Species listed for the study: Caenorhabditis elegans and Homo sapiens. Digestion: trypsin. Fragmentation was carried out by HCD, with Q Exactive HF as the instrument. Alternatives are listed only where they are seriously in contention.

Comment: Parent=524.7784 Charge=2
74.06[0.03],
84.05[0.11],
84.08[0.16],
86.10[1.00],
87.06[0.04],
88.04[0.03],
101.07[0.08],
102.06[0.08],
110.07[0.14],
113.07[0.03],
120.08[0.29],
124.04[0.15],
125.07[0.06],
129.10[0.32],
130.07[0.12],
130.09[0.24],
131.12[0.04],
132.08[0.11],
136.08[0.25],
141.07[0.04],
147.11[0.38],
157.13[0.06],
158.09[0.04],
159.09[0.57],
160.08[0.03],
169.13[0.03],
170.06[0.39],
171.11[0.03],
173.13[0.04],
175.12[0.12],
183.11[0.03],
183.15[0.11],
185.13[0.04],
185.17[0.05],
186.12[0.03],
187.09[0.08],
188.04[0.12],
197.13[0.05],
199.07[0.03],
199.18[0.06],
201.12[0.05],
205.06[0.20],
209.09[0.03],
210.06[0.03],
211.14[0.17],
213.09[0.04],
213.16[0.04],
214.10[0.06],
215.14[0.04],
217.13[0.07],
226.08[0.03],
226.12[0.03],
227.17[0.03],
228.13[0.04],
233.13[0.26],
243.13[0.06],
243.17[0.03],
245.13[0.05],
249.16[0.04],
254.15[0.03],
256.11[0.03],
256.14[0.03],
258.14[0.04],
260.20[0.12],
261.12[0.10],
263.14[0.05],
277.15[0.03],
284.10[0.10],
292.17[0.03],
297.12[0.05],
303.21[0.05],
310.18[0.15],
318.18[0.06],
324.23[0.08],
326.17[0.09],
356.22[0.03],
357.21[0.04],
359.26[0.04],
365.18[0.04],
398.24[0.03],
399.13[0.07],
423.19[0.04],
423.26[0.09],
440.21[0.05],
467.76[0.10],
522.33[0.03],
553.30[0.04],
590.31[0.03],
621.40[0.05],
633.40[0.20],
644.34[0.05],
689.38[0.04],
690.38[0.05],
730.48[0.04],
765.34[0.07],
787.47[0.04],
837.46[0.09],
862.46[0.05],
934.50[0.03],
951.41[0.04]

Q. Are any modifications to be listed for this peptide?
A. Modifications to report: none.

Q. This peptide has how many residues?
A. It has 8 residues.

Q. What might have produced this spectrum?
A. WNDPLLYK
Assignment confidence: 98%

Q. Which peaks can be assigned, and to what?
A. K-17 immonium = 84.08, L/I immonium = 86.10, N immonium = 87.06, D immonium = 88.04, y1-18 = 129.10, y1-17 = 130.09, Y immonium = 136.08, y1 = 147.11, W immonium = 159.09, b2-17 = 284.10, y2-18 = 292.17, y2 = 310.18, internal-PLL = 324.23, internal-DPL = 326.17, b3-17 = 399.13, y3 = 423.26, internal-NDPL = 440.21, y5 = 633.40, y7 = 862.46

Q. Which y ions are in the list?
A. y1, y2, y3, y5 and y7.

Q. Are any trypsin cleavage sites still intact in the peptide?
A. Count: 0.

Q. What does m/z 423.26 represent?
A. At m/z 423.26 the ion is y3, which denotes the last 3 residues (LYK), charge 1+.